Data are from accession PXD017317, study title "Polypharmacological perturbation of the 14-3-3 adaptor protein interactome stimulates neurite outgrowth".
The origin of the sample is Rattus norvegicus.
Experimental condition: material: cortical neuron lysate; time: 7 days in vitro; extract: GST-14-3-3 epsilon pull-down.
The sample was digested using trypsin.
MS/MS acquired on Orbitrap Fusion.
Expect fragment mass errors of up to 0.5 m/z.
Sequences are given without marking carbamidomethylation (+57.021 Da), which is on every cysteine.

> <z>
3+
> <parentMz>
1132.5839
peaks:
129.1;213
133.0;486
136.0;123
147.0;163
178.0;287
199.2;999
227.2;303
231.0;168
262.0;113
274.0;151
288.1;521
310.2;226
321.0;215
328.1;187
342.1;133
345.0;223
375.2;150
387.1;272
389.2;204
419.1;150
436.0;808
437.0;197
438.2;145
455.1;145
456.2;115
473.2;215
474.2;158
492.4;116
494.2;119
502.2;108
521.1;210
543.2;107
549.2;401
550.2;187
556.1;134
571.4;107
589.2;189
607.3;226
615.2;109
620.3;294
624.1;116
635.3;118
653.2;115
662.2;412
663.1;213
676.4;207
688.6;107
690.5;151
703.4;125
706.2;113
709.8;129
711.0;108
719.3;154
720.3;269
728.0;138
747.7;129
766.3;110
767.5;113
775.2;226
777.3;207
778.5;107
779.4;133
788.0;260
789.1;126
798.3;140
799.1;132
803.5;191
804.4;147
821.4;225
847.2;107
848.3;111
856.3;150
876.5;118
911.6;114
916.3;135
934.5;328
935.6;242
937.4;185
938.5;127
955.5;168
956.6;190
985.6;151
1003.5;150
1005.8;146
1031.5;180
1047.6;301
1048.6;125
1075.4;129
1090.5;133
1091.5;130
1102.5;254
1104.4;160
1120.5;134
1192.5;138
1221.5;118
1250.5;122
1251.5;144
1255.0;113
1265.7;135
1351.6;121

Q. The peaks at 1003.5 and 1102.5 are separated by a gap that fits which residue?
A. Peak-to-peak difference 99.0; matches valine (V), residue mass 99.1.

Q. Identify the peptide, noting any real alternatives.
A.
1. LICCDILDVLDKHLIPAANTGESKVFYYK: confident, 99%

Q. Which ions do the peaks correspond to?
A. 199.2 is a2 | 662.2 is b5 | 934.5 is y7 | 227.2 is b2 | 620.3 is y4 | 387.1 is b3 | 788.0 is y14 2+ | 1102.5 is b9 | 935.6 is y7 M+1 | 310.2 is y2 | 473.2 is y3 | 129.1 is y1-H2O | 663.1 is b5 M+1 | 1031.5 is b18 2+ | 147.0 is y1 | 719.3 is y5 | 1003.5 is b8 | 1120.5 is y9 | 136.0 is imm. Y | 1221.5 is y10 | 911.6 is b15 2+